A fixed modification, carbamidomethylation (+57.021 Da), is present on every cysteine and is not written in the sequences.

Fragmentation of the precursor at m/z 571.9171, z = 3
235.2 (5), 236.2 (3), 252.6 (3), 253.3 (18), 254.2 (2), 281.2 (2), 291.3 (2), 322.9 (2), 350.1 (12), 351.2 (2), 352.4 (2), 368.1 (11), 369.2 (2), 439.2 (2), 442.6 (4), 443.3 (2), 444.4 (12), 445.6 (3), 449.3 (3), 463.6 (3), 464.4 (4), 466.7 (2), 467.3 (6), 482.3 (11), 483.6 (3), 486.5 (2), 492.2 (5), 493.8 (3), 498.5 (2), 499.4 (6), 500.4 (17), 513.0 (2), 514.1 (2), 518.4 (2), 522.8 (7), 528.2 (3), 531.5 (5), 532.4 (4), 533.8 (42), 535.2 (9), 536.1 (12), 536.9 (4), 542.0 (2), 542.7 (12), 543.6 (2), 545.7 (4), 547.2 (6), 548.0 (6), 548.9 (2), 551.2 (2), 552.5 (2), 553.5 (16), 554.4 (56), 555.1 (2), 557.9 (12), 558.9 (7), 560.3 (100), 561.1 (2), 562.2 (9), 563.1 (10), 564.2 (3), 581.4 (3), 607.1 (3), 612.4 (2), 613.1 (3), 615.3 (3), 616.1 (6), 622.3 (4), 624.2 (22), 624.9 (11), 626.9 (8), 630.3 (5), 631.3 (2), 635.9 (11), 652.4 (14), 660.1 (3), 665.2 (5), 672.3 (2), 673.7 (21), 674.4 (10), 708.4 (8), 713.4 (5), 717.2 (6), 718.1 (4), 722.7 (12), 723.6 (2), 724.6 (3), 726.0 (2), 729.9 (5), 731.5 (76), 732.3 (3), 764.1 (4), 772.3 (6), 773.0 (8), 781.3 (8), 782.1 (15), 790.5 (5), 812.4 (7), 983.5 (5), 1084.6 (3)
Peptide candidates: {"DHDVYTGNCAHYQK(+6)": 0.99}
Mods: a heavy SILAC label on K14
Elemental formula: C66[13C]6H102N22O25S
Intensity explained: 38%
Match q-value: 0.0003
Species: Mus musculus
Peaks accounted for:
  444.4 y3 +YQK(+6)
  581.4 y4 +H
  652.4 y5 +A
  812.4 y6 +C
  983.5 y8 +GN
  1084.6 y9 +T
  542.7 y9++
  624.2 y10++ +Y
  673.7 y11++ +V
  533.8 y13+++ +HD
  253.3 b2 +DH
  368.1 b3 +D
  467.3 b4 +V
  630.3 b5 +Y
  635.9 b11++
  722.7 y12-H2O++
  350.1 b3-H2O
  626.9 b11-H2O++
  708.4 b12-H2O++
  731.5 b6 or y12++
  351.2 b3-H2O M+1
  369.2 b3 M+1
  631.3 b5 M+1

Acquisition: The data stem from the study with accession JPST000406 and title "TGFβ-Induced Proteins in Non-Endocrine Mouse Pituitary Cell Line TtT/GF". Sample organism: Mus musculus. Recorded for this sample: strain: TtT/GF; material: cultured cells; silac mix: vehicle (light) and TGFβ (heavy); fraction: fraction 13. Digestion enzyme: trypsin. The experiment used LTQ Orbitrap as its mass spectrometer. Fragment masses are of low resolution, good to about 0.5 m/z.